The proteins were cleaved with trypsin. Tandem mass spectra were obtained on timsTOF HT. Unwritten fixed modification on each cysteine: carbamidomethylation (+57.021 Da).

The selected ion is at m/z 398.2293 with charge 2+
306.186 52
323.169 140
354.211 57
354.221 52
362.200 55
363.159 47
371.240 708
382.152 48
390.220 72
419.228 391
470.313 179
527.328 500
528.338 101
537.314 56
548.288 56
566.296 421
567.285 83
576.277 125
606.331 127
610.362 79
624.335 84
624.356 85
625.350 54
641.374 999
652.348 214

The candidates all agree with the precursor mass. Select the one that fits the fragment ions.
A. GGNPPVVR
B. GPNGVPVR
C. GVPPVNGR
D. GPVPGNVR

B, peptide GPNGVPVR. The matched b and y ions number 1 for A, 4 for B, 0 for C and 1 for D.

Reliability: confident, 99%
Fragment ions: 641.374 is y6 | 371.240 is y3 | 527.328 is y5 | 470.313 is y4 | 624.356 is y6-NH3 | 354.211 is y3-NH3